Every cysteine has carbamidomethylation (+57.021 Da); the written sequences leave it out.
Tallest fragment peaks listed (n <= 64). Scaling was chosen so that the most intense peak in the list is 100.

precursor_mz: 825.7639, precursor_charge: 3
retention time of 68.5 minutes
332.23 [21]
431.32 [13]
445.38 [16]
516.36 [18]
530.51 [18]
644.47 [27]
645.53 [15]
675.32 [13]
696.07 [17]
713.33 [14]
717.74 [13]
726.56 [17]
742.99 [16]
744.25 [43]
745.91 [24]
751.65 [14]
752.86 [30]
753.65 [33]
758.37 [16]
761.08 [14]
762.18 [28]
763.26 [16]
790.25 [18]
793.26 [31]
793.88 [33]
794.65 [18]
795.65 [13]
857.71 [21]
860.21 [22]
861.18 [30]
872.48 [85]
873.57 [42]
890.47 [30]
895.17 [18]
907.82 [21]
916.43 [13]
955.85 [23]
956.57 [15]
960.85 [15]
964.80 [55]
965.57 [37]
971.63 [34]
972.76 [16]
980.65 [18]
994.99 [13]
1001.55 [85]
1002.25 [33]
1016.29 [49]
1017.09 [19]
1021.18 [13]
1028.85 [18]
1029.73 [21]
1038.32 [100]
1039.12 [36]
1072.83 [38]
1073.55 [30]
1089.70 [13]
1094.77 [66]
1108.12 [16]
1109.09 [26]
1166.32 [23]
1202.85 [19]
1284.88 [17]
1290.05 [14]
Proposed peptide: SSILFDVKPWDDTVDLQALANK
Chance of being right: 99%
Lower-ranked matches: none found
Modifications: none; Chemical formula: C112H175N27O36; Calculated mass: 2474.2693 Da; Precursor error: +0.2 ppm; Matched intensity: 44%; Observed mass: 2474.270 Da; Order not fixed by the main ion series: S1-I3, D6-V7, P9-T13, N21-K22
Ion assignments: 1038.32: y18++, 872.48: y8, 1094.77: y19++, 964.80: y17++, 1016.29: b18++, 873.57: y8 isotope, 1072.83: b19++ or y10, 971.63: y9, 793.26: y14++, 890.47: b8, 752.86: b13++, 644.47: y6, 860.21: b15++, 332.23: y3, 857.71: y15++, 980.65: b17++, 516.36: y5, 1108.12: b20++, 972.76: y9 isotope, 445.38: y4, 916.43: b16++

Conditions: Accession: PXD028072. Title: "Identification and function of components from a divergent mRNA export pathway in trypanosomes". Species: Trypanosoma cruzi Dm28c. Conditions of this sample: strain: Dm28c; genotype: wild type. Cleaved with trypsin. Acquisition was done on LTQ Orbitrap XL ETD. Low-resolution MS/MS; allow 0.5 m/z on fragment masses.